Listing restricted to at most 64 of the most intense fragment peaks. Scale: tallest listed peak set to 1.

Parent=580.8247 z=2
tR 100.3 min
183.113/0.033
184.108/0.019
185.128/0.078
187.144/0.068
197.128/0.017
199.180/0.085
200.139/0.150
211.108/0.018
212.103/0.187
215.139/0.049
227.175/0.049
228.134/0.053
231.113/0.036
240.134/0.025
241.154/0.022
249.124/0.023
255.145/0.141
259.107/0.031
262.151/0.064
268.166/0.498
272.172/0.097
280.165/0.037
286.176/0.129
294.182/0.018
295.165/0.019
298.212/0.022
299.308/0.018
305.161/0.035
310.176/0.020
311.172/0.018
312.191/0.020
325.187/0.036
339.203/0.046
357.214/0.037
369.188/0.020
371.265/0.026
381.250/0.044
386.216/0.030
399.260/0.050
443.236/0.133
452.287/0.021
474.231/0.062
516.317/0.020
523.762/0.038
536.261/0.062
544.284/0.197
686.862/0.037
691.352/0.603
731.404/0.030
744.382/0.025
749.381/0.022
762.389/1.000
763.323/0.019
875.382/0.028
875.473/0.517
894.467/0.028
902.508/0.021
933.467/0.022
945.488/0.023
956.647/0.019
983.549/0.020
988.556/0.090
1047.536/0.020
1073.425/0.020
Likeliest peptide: ATIIAFTGNPR
Certainty: high
Other possibilities: none
Molecular formula: C52H85N15O15; Calculated mass: 1159.6350 Da; Cleavages seen: 8 of 10; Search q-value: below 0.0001; Protein: Carbohydrate isomerase, KpsF/GutQ family (CT0270, Q8KFQ2); Protein positions: 95-105; Taxon: Chlorobaculum tepidum; Precursor neutral mass: 1159.635 Da
Interpreted peaks: y2+ at 272.17; y3+ at 386.22; y4+ at 443.24; y5+ at 544.28; y6+ at 691.35; y7+ at 762.39; y8+ at 875.47; y9+ at 988.56; b3+ at 286.18; b4+ at 399.26; y2-NH3+ at 255.15; y3-NH3+ at 369.19; y7-H2O+ at 744.38; b3-H2O+ at 268.17; b4-H2O+ at 381.25; b5-H2O+ at 452.29; a4+ at 371.27; NP-CO internal at 184.11; IA internal at 185.13; TI-CO internal at 187.14; TI-H2O internal at 197.13; II-CO internal at 199.18; NP internal at 212.10; TI internal at 215.14; II internal at 227.18; FT-H2O internal at 231.11; FT internal at 249.12; IIA internal at 298.21

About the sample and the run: Origin (species): Chlorobaculum tepidum TLS. Experimental condition: material: whole cell lysate; time: 40 hours post incubation. Digested with trypsin. Fragmentation was done with HCD.